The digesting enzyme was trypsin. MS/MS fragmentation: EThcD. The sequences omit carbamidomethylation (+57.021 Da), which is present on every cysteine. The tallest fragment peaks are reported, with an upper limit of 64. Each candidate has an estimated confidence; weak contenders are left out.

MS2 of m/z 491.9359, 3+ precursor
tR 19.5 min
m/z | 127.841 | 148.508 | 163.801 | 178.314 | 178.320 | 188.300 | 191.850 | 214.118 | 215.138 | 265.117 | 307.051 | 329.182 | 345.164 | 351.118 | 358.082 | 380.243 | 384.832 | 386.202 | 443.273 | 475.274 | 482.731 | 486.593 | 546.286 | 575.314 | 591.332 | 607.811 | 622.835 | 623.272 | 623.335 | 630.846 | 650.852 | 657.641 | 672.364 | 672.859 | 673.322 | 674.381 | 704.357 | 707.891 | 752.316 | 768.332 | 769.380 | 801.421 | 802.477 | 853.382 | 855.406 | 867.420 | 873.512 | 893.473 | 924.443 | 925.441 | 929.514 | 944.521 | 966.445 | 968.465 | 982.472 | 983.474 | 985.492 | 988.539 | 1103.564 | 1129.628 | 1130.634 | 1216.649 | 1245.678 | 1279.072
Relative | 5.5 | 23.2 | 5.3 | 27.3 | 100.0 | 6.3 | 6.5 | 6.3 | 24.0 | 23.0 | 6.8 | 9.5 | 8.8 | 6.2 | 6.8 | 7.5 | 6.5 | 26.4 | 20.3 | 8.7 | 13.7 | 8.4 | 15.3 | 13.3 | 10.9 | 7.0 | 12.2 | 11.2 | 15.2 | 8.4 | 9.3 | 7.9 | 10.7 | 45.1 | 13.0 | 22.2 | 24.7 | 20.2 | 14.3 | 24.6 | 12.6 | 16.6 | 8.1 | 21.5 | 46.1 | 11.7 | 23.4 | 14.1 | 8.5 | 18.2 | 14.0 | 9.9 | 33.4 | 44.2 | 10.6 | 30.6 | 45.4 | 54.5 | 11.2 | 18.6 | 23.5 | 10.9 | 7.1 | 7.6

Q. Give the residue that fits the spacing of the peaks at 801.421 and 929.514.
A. The gap amounts to 128.093; the matching residue is lysine (K) at residue mass 128.095.

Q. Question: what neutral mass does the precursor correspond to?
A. First m/z − 1.00728, then × 3: 1472.786 Da.

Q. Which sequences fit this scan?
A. NVDSIKKADDLAGK [99%]

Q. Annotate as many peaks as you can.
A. 214.12 = b2 | 329.18 = b6^2 | 345.16 = c3-H | 546.29 = c5 | 622.84 = z12^2 | 623.34 = z12^2 M+1 | 630.85 = y12^2 | 672.36 = z13^2 | 672.86 = c13^2 | 673.32 = z7 | 674.38 = c6 | 801.42 = z8 | 802.48 = c7 | 873.51 = c8 | 929.51 = z9 | 988.54 = c9 | 1103.56 = c10 | 1129.63 = z11 | 1130.63 = z11+H | 1216.65 = c11